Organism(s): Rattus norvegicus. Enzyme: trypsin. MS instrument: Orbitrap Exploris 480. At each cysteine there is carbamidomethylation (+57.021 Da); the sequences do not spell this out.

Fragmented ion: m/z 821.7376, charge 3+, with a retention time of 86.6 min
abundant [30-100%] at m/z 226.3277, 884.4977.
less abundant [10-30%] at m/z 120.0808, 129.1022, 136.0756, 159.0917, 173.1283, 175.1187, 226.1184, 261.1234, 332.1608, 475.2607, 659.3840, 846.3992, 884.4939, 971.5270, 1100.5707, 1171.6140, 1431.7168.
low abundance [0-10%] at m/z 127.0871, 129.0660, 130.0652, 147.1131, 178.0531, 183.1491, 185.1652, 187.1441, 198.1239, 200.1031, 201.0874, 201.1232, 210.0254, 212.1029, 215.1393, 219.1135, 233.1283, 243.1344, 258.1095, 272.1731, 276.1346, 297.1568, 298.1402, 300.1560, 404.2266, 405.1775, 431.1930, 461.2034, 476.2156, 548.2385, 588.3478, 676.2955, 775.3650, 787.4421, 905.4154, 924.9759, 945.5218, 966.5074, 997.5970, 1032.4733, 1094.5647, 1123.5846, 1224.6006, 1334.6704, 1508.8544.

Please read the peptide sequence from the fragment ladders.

Neutral precursor mass: 2462.191 Da, from m/z 821.7376 at charge 3+.

The y series is read from the C-terminus and starts from water plus a proton (19.018):
y1 175.1187: +156.1009 = R
y(n) 404.2266: +229.1079 = maybe Q + T; order not shown
y(n) 475.2607: +71.0341 = A
y(n) 588.3478: +113.0871 = L/I
y(n) 659.3840: +71.0362 = A
y(n) 787.4421: +128.0581 = Q
y(n) 884.4939: +97.0518 = P
y(n) 971.5270: +87.0331 = S
y(n) 1100.5707: +129.0437 = E
y(n) 1171.6140: +71.0433 = A
y(n) 1334.6704: +163.0564 = Y
y(n) 1431.7168: +97.0464 = P
Subtract the last y ion from the whole peptide (MH+): 1031.48 = a gap, not read here

From a start of one proton (1.007), the b ions read from the N-terminal end:
b(n) 129.0660: +128.0587 = maybe Q, or A + G; order not shown
b(n) 276.1346: +147.0686 = F
b(n) 405.1775: +129.0429 = E
b(n) 476.2156: +71.0381 = A
b(n) 676.2955: +200.0799 = maybe A + E; order not shown
b(n) 775.3650: +99.0695 = V
b(n) 846.3992: +71.0342 = A
b(n) 1032.4733: +186.0741 = W

Putting the steps together: <gap 128.0587>FEA<gap 200.0799>VAWPYAESPQALA<gap 229.1079>R. This is not a full sequence. Read L as L or I.

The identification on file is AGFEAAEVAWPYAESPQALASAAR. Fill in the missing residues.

Gap 128.0587 -> AG (128.059)
Gap 200.0799 -> AE (200.080)
Gap 229.1079 -> SAA (229.106)
Its calculated mass is 2462.187 Da, and the precursor gives 2462.191.

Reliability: confident, 99%
Explained peaks:
Imm-F: 120.0808
Imm-Y: 136.0756
y7: 659.3840
y1: 175.1187
y10: 971.5270
y9: 884.4939
y11: 1100.5707
Imm-W: 159.0917
y14: 1431.7168
int PQ: 226.1184
b9: 846.3992
y12: 1171.6140
int PY: 261.1234
int PYA: 332.1608
y5: 475.2607
int PY-CO: 233.1283
y13: 1334.6704
y6: 588.3478
b7: 676.2955
b8: 775.3650
int PYAE: 461.2034
y8: 787.4421
int QA: 200.1031
int EA: 201.0874
y4: 404.2266
b3: 276.1346
b4: 405.1775
b5: 476.2156
int PYAES: 548.2385
b2: 129.0660
int PQA: 297.1568
b10: 1032.4733
int PQ-CO: 198.1239
int AEV: 300.1560